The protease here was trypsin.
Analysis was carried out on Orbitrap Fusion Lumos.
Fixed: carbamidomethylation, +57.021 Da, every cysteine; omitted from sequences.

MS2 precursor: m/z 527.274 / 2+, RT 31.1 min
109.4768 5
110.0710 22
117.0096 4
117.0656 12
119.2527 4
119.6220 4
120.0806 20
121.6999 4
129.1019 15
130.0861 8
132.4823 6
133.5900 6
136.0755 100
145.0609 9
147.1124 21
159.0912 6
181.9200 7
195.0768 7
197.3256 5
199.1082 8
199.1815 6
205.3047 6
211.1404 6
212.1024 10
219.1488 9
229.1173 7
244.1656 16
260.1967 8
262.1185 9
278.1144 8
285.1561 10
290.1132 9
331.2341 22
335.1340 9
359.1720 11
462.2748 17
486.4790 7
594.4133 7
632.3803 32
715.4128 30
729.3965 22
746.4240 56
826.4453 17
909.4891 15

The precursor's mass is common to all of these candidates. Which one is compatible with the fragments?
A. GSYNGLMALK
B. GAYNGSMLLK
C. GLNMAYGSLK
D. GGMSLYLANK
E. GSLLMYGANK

GSYNGLMALK, labeled A. Ion matches (b and y): 8 for A, 2 for B, 3 for C, 1 for D and 3 for E.

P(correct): 0.99
Ions assigned: 136.0755 Y immonium, 746.4240 y(7), 632.3803 y(6), 331.2341 y(3), 729.3965 y(7)-NH3, 147.1124 y(1), 462.2748 y(4), 129.1019 y(1)-H2O, 909.4891 y(8), 117.0656 a(2), 285.1561 internal-NGL, 290.1132 b(3)-H2O, 335.1340 internal-YNG, 145.0609 b(2), 260.1967 y(2), 278.1144 internal-YN, 130.0861 y(1)-NH3